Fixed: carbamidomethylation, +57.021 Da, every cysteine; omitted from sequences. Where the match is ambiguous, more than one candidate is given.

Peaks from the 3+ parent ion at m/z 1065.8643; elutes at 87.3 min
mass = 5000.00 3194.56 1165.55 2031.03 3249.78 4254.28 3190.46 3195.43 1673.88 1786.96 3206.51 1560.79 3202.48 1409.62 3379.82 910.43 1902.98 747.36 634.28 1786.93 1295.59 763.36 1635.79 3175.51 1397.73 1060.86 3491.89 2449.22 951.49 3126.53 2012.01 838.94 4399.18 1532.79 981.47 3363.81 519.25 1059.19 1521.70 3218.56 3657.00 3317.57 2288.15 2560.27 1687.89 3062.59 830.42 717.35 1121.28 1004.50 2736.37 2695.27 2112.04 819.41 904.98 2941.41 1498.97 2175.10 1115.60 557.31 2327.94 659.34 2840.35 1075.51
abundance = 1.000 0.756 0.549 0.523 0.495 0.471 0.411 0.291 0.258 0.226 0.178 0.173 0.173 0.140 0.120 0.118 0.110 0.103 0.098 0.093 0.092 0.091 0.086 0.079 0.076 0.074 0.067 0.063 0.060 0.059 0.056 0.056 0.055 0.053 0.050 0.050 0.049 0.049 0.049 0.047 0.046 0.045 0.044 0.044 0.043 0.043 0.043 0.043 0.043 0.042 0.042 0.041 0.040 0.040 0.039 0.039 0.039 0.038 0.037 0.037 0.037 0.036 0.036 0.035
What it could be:
1) VALCLCLGKPADVYLIDEPSAYLDSEQR | 99%
Backbone bonds with an ion: 14 of 27
Order taken from the database: V1-L5, G8-V13, P19-S20, S25-R28
Assignments:
519.25,y4+
557.31,b5+
634.28,y5+
659.34,int. PADVYL
717.35,b6+
747.36,y6+
830.42,b7+
910.43,y7+
951.49,b17++
981.47,y8+
1165.55,y10+
1397.73,b13+
1409.62,y12+
1532.79,a14+
1560.79,b14+
1635.79,y14+
1673.88,b15+
1786.96,b16+
2031.03,b18+
2449.22,b22+

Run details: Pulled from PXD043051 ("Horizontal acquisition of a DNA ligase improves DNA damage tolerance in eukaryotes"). The specimen is from Adineta vaga. The sample: material: whole animal soluble protein extract. Proteins were subjected to digestion with trypsin. The instrument in this experiment was timsTOF Pro.